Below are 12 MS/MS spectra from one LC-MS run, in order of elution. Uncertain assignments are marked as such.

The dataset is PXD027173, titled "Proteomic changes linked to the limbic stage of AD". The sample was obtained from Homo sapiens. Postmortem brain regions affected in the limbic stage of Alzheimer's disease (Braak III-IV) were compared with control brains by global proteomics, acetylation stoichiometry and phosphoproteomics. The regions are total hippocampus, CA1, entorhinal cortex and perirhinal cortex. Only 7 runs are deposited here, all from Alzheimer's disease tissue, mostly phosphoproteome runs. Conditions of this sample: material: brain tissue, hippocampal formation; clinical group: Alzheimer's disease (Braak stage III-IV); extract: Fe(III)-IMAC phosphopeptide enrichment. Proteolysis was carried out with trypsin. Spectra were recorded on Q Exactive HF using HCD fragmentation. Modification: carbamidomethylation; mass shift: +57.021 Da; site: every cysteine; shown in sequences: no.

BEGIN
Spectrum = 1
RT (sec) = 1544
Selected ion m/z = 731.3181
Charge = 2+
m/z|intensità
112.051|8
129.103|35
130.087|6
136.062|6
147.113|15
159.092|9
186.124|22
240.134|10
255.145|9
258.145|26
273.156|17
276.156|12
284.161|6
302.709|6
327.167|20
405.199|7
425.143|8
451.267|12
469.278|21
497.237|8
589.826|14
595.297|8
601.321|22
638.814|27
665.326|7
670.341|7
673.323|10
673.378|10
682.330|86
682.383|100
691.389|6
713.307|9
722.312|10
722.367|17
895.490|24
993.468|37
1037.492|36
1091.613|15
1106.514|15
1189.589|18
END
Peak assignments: 147.113 is y1 +K | 665.326 is y6 | 1037.492 is y10 | 258.145 is b2 +KE | 425.143 is b3 +S(ph) | 129.103 is y1-H2O | 130.087 is y1-NH3 | 1106.514 is y11-H3PO4 | 240.134 is b2-H2O | 327.167 is b3-H3PO4 | 682.330 is precursor-H3PO4++ | 722.312 is precursor-H2O++ | 159.092 is W immonium
Top hit: KES(ph)PSSTGSSTWK
Confidence in the match: fairly high
Lower-ranked matches: none in contention
Chemical formula: C58H93N16O26P

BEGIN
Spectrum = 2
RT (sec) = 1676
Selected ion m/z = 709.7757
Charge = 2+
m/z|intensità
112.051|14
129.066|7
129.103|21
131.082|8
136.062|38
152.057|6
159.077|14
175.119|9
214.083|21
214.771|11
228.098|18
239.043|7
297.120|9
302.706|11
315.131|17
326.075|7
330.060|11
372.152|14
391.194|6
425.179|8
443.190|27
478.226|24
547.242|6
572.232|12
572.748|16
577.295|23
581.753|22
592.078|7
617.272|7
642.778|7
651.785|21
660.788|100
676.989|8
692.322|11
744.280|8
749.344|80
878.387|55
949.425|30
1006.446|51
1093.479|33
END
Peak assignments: 175.119 is y1 +R | 391.194 is y3 +SE | 478.226 is y4 +S | 577.295 is y5 +V | 692.322 is y6 +D | 749.344 is y7 +G | 878.387 is y8 +E | 949.425 is y9 +A | 1006.446 is y10 +G | 1093.479 is y11 +S | 547.242 is y11++ | 159.077 is b2 +SA | 326.075 is b3 +S(ph) | 581.753 is y12-H3PO4++ | 617.272 is y13-H3PO4++ | 228.098 is b3-H3PO4 | 315.131 is b4-H3PO4 | 372.152 is b5-H3PO4 | 443.190 is b6-H3PO4 | 572.232 is b7-H3PO4 | 744.280 is b9-H3PO4 | 131.082 is a2 | 660.788 is precursor-H3PO4++ | 129.066 is internal GA | 239.043 is internal AS(ph)
Top hit: SAS(ph)SGAEGDVSSER
Confidence in the match: fairly high
Lower-ranked matches: none in contention
Chemical formula: C50H84N17O29P

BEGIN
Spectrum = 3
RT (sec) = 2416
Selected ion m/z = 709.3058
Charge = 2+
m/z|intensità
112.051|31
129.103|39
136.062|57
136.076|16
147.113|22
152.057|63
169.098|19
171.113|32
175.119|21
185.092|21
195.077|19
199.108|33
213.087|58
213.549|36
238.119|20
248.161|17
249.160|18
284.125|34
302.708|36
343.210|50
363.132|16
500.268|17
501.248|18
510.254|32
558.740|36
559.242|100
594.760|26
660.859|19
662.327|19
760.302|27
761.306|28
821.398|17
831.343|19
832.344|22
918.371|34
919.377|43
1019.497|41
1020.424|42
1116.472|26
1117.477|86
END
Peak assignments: 175.119 is y1 +R | 343.210 is y3 +PA | 760.302 is y6 +YSS(ph) | 831.343 is y7 +A | 918.371 is y8 +S | 1116.472 is y10 +PT | 558.740 is y10++ | 662.327 is y6-H3PO4 | 213.087 is b2-H2O | 284.125 is b3-H2O | 136.076 is Y immonium
Top hit: ETAPTSAYSS(ph)PAR
Confidence in the match: low
Lower-ranked matches: ETAPTSAY(ph)SSPAR - very low; ETAPTSAYS(ph)SPAR - very low
The peaks do not settle the modification site.

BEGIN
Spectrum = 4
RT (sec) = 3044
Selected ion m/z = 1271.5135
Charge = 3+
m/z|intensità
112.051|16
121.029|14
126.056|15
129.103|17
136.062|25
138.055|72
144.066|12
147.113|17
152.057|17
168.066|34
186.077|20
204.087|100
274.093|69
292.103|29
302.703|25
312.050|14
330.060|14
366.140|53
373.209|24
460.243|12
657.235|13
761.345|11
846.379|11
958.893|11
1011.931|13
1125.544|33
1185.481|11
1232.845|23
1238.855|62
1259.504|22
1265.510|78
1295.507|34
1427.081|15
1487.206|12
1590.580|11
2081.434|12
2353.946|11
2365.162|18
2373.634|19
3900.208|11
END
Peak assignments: 147.113 is y1 +K | 373.209 is y3 +PE | 460.243 is y4 +S | 1125.544 is y11 | 761.345 is y14++ +TKS(ph) | 1011.931 is y19++ | 1427.081 is y27++ | 1185.481 is y33+++ | 129.103 is y1-H2O | 1295.507 is b24-H3PO4++ | 1238.855 is precursor-H3PO4+++ | 1265.510 is precursor-H2O+++
Top hit: EEEGKEEEGGEEEEAEGGEEETKS(ph)PPAEEAASPEK
Confidence in the match: low
Lower-ranked matches: none in contention

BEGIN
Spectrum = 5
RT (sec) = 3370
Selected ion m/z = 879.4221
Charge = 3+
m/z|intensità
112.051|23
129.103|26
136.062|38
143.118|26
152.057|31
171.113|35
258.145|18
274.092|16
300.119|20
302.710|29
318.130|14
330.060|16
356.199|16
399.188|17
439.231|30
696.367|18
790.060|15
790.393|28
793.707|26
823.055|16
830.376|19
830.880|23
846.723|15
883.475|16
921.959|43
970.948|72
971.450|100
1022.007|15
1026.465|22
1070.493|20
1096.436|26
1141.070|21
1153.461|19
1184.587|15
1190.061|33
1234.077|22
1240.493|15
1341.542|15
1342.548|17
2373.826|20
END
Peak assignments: 356.199 is y6++ | 790.393 is y15++ | 970.948 is y18++ +PPS(ph) | 1070.493 is y20++ +AQ | 1190.061 is y23++ +PAA | 793.707 is y23+++ | 171.113 is b2 +AV | 258.145 is b3 +S | 696.367 is b8 | 921.959 is y18-H3PO4++ | 1026.465 is y19-NH3++ | 1141.070 is y23-H3PO4++ | 1184.587 is y24-H3PO4++ | 143.118 is a2 | 439.231 is internal PAAAQ | 971.450 is y18++ isotope
Top hit: AVSPAAAQPPS(ph)PSSAEKPGDEPGRPR
Confidence in the match: low
Lower-ranked matches: AVSPAAAQPPSPSS(ph)AEKPGDEPGRPR - very low
The peaks do not settle the modification site.

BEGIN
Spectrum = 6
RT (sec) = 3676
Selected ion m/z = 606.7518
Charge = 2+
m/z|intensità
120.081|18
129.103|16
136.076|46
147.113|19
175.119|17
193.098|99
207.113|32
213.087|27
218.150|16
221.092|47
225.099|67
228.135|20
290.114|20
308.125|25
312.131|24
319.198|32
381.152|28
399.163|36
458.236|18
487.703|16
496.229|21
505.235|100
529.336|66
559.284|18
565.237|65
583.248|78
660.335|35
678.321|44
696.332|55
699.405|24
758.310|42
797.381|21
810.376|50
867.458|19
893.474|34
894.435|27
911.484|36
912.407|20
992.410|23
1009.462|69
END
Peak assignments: 175.119 is y1 +R | 758.310 is y6 | 992.410 is y8 +SF | 221.092 is b2 +GY | 308.125 is b3 +S | 458.236 is y4-H3PO4 | 559.284 is y5-H3PO4 | 660.335 is y6-H3PO4 | 894.435 is y8-H3PO4 | 487.703 is y8-H2O++ | 290.114 is b3-H2O | 193.098 is a2 | 120.081 is F immonium | 136.076 is Y immonium
Top hit: GYSFTTT(ph)AER
Confidence in the match: fairly high
Lower-ranked matches: GYSFTT(ph)TAER - very low
The peaks do not settle the modification site.
Chemical formula: C49H74N13O21P

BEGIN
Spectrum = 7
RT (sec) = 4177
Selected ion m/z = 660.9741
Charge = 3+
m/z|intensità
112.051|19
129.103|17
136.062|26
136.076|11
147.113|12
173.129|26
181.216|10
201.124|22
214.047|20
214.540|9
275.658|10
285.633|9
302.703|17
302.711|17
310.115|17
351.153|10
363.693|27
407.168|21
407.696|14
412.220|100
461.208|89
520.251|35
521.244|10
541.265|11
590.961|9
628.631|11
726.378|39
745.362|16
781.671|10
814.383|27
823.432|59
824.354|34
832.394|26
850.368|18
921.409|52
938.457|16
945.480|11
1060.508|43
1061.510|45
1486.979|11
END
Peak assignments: 147.113 is y1 +K | 824.354 is y7 | 921.409 is y8 +P | 461.208 is y8++ | 520.251 is b5 | 745.362 is b7 +PQ | 832.394 is b8 +S | 945.480 is b9 +L | 1060.508 is b10 +D | 129.103 is y1-H2O | 201.124 is y2-NH3 | 726.378 is y7-H3PO4 | 363.693 is y7-H3PO4++ | 823.432 is y8-H3PO4 | 412.220 is y8-H3PO4++ | 938.457 is y9-H3PO4 | 814.383 is b8-H2O | 407.696 is b8-H2O++ | 310.115 is internal HGD | 407.168 is internal PHGD | 541.265 is internal PQSLD | 1061.510 is b10 isotope
Top hit: IPHGDPQSLDPPEVS(ph)NAK
Confidence in the match: fairly high
Lower-ranked matches: none in contention
Chemical formula: C82H130N23O32P

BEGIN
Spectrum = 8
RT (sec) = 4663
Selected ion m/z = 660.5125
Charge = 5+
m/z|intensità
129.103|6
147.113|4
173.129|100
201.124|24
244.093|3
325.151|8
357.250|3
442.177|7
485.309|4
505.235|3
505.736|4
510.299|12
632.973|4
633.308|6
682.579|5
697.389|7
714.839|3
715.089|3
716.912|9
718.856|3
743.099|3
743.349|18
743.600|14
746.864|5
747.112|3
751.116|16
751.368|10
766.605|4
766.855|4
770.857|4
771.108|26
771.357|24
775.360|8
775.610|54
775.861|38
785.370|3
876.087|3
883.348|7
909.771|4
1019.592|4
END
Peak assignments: 147.113 is y1 +K | 357.250 is y3 +PL | 485.309 is y4 +Q | 697.389 is y6 +PD | 1019.592 is y9 +PPK | 510.299 is y9++ | 716.912 is y13++ | 632.973 is y16+++ +CHS(ph) | 201.124 is b2 +SL | 129.103 is y1-H2O | 173.129 is a2 | 633.308 is y16+++ isotope
Top hit: SLENETLNKEEDCHS(ph)PTSKPPKPDQPLK
Confidence in the match: medium
Lower-ranked matches: SLENET(ph)LNKEEDCHSPTSKPPKPDQPLK - very low
The peaks do not settle the modification site.

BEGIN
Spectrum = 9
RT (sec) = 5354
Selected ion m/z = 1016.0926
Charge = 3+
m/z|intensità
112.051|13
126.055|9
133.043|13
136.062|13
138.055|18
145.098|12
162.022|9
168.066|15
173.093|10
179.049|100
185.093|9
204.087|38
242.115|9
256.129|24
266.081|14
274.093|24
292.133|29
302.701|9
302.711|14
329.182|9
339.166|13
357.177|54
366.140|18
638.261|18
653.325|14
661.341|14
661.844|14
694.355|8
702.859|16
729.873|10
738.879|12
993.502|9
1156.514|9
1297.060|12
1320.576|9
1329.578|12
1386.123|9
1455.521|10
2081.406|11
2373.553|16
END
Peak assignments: 179.049 is y1 +C | 292.133 is y2 +L | 185.093 is b2 +SP | 256.129 is b3 +A | 357.177 is b4 +T | 653.325 is b7 +PQA | 993.502 is b10 +KPD | 661.341 is b14++ | 638.261 is y6-H3PO4 | 1455.521 is y13-H3PO4 | 339.166 is b4-H2O | 702.859 is b15-H2O++ | 329.182 is a4 | 145.098 is internal AT-CO | 173.093 is internal AT | 133.043 is C(cam) immonium | 661.844 is b14++ isotope
Top hit: SPATPQAKPDGVTATAADEEEDEYS(ph)GGLC
Confidence in the match: medium
Lower-ranked matches: SPATPQAKPDGVTAT(ph)AADEEEDEYSGGLC - very low
The peaks do not settle the modification site.

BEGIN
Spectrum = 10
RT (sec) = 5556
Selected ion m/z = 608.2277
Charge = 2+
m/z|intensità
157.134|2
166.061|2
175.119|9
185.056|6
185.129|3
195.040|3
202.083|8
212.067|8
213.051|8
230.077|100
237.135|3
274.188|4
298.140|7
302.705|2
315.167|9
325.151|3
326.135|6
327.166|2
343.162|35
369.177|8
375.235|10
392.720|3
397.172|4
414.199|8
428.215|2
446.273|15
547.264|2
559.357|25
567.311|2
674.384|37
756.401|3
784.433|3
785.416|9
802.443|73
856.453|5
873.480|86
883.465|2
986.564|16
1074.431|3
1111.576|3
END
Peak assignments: 175.119 is y1 +R | 547.264 is y4 +WEG
Top hit: AS(ph)EDWWEGR
Confidence in the match: fairly high
Lower-ranked matches: none in contention
Chemical formula: C50H67N14O20P
Looks chimeric with: DNLAQDLATVR, 2+, precursor 608.32. Ions: 230.077 is b2 | 274.188 is y2 | 343.162 is b3 | 375.235 is y3 | 414.199 is b4 | 446.273 is y4 | 559.357 is y5 | 674.384 is y6 | 802.443 is y7 | 873.480 is y8 | 986.564 is y9

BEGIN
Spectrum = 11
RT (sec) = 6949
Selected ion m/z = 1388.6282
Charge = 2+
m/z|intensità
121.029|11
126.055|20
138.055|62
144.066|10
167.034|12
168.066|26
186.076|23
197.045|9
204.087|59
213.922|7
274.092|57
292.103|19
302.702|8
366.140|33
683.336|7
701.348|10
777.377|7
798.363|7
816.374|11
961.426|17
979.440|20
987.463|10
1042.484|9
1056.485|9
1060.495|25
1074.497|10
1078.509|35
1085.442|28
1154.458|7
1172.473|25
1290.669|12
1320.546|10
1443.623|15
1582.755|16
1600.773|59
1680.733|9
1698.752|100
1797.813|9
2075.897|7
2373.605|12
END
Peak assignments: 1085.442 is y9 | 1172.473 is y10 +S | 1443.623 is y13 +GTI | 1698.752 is y16 +PSA | 1797.813 is y17 +V | 2075.897 is y19 +DY | 701.348 is b7 | 816.374 is b8 +D | 979.440 is b9 +Y | 1078.509 is b10 +V | 987.463 is y9-H3PO4 | 1074.497 is y10-H3PO4 | 1154.458 is y10-H2O | 1600.773 is y16-H3PO4 | 1680.733 is y16-H2O | 683.336 is b7-H2O | 798.363 is b8-H2O | 961.426 is b9-H2O | 1060.495 is b10-H2O
Top hit: TEATQGLDYVPSAGTISPTSS(ph)LEEDK
Confidence in the match: low
Lower-ranked matches: TEATQGLDYVPSAGTISPTS(ph)SLEEDK - very low; TEATQGLDYVPSAGTISPT(ph)SSLEEDK - very low
The peaks do not settle the modification site.

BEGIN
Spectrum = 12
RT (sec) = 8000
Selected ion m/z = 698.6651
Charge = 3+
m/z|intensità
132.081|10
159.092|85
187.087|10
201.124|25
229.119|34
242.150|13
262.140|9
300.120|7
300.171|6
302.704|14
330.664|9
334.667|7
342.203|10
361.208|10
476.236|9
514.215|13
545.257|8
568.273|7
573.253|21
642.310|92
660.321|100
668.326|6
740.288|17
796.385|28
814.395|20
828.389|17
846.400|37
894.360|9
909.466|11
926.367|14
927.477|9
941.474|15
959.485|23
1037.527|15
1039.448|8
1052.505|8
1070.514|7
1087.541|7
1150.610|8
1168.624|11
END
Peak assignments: 262.140 is y2 +DK | 361.208 is y3 +V | 476.236 is y4 +D | 660.321 is y6 +PS | 330.664 is y6++ | 846.400 is y7 +W | 959.485 is y8 +L | 1087.541 is y9 +Q | 229.119 is b2 +VE | 342.203 is b3 +L | 894.360 is b7 | 545.257 is y5-H2O | 642.310 is y6-H2O | 828.389 is y7-H2O | 941.474 is y8-H2O | 1070.514 is y9-NH3 | 668.326 is b6-H3PO4 | 796.385 is b7-H3PO4 | 909.466 is b8-H3PO4 | 1037.527 is b9-H3PO4 | 1150.610 is b10-H3PO4 | 201.124 is a2 | 242.150 is internal QL | 300.120 is internal PSD | 300.171 is internal LW | 514.215 is internal PSDVD | 159.092 is W immonium
Top hit: VELS(ph)EQQLQLWPSDVDK
Confidence in the match: fairly high
Lower-ranked matches: VELSEQQLQLWPS(ph)DVDK - very low
The peaks do not settle the modification site.
Chemical formula: C89H141N22O34P